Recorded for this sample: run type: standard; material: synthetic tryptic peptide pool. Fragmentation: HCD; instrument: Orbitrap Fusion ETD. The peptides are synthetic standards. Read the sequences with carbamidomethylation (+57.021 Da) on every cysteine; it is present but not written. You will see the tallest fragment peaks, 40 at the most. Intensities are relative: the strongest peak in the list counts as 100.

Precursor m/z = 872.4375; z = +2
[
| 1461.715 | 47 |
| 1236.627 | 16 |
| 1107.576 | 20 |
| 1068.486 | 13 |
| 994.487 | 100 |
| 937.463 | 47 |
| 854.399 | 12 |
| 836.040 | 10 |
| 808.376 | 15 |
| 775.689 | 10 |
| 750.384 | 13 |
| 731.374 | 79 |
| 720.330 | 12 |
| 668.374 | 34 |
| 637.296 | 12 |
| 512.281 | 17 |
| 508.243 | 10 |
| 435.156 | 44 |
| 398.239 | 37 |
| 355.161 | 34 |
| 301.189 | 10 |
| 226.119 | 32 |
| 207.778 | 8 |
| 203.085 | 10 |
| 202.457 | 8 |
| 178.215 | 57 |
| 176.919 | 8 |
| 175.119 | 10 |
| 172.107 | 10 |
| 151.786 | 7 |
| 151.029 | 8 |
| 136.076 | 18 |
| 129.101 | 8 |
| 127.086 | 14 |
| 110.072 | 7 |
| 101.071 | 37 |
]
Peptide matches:
1. GPQPQELGPGDGVGGPPGK [99%]
Mods: none; Formula: C75H118N22O26; Mass error: +1.0 ppm; Backbone bonds with an ion: 9 of 18; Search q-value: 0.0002; Residues the ladder does not order: G1-Q3, P4-Q5, P9-D11, G12-V13, P17-K19
Peak annotations: y12+ 994.487; y16++ 731.374; y11+ 937.463; y16+ 1461.715; y4+ 398.239; immonium Q 101.071; y8+ 668.374; int. PQE 355.161; int. PQ 226.119; y13+ 1107.576; y6+ 512.281; y14+ 1236.627; a2+ 127.086; b7+ 750.384; b6+ 637.296; y3+ 301.189; b5+ 508.243; y1-H2O+ 129.101